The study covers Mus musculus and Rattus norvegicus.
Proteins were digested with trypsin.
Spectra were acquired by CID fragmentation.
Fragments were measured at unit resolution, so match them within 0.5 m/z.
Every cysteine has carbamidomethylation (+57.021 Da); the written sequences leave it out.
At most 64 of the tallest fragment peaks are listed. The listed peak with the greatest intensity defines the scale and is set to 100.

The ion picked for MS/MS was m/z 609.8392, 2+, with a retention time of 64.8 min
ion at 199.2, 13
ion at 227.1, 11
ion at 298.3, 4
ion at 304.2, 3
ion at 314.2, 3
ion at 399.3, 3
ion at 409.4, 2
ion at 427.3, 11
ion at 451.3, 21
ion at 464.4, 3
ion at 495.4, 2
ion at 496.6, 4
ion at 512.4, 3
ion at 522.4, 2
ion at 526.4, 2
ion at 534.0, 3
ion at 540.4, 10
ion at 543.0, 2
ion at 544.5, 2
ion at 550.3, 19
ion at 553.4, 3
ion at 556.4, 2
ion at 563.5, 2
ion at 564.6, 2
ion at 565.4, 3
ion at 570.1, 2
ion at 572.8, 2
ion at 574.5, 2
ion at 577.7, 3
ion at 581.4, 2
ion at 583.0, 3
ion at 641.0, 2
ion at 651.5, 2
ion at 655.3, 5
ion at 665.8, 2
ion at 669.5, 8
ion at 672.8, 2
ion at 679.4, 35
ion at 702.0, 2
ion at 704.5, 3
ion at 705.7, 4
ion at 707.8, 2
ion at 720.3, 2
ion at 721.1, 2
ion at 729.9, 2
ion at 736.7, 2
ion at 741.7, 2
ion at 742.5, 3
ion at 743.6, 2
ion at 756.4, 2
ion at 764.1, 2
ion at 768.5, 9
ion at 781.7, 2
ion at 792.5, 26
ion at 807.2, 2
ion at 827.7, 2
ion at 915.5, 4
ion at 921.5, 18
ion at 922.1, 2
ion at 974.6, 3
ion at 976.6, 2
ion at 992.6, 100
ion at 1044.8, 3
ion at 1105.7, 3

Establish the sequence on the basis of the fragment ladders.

Neutral precursor mass: 1217.664 Da, from m/z 609.8392 at charge 2+.

In the y series, reading runs from the C-terminus and begins at water plus a proton (19.018):
y2 304.2: +285.2 = a gap (could be E + R, or V + W, in either order)
y3 451.3: +147.1 = F
y4 550.3: +99.0 = V
y5 679.4: +129.1 = E
y6 792.5: +113.1 = L/I
y7 921.5: +129.0 = E
y8 992.6: +71.1 = A
y9 1105.7: +113.1 = L/I
Remaining mass between the last y ion and MH+: 113.0 = L/I

Starting from a proton (1.007), the b series reads from the N-terminus:
b2 227.1: +226.1 = a gap (could be E + P, or L/I + L/I, in either order)
b3 298.3: +71.2 = A
b4 427.3: +129.0 = E
b5 540.4: +113.1 = L/I
b6 669.5: +129.1 = E
b7 768.5: +99.0 = V
b8 915.5: +147.0 = F
Difference between MH+ less water and the last b ion: 285.2 = a gap (could be E + R, or V + W, in either order)

Together the steps give LLAELEVF[gap 285.2], with each open stretch written as its mass. L = Leu or Ile.

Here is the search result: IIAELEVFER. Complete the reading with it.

285.2 Da is ER, whose residues add up to 285.144.
Whole peptide: calculated 1217.666 Da, measured 1217.664.

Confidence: confident, 99%
Fragment matches:
992.6 y8+
679.4 y5+
792.5 y6+
451.3 y3+
550.3 y4+
921.5 y7+
199.2 a2+
227.1 b2+
427.3 b4+
540.4 b5+
768.5 b7+
669.5 b6+
298.3 b3+
915.5 b8+
553.4 y9++
304.2 y2+
1105.7 y9+
399.3 a4+
512.4 a5+
974.6 y8-H2O+
522.4 b5-H2O+